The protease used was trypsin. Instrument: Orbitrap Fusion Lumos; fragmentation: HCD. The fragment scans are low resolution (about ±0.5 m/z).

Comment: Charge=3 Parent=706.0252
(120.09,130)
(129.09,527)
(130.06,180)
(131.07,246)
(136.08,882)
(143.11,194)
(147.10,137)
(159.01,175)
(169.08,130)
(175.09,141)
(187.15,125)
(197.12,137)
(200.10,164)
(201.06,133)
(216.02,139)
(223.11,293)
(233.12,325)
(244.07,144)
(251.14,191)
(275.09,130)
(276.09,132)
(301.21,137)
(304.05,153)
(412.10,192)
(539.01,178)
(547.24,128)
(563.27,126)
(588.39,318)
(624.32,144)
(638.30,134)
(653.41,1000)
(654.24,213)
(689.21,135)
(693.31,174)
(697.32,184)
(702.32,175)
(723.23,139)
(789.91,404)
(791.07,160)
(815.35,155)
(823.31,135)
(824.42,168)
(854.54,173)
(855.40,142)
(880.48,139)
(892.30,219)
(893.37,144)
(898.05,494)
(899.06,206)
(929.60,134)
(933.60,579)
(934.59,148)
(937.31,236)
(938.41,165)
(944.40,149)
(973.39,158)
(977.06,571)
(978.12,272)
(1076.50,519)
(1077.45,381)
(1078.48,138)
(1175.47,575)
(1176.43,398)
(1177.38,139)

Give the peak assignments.
147.10	y1+
275.09	y3+
412.10	y4+
638.30	y6+
880.48	y8+
1076.50	y10+
539.01	y10++
789.91	y15++
854.54	y16++
898.05	y17++
933.60	y18++
977.06	y19++
251.14	b2+
129.09	y1-H2O+
200.10	y2-H2O+
304.05	b3-H2O+
223.11	a2+
136.08	Y immonium
1077.45	y10+ M+1

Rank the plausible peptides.
YSASEGDDSKPVELILHGAK (prob. 0.99)

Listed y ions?
y1, y3, y4, y6, y8, y10, y15, y16, y17, y18 and y19.

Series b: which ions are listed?
b2.

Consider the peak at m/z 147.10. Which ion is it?
You are looking at y1+ at m/z 147.10, which corresponds to the last residue (K), charge 1+.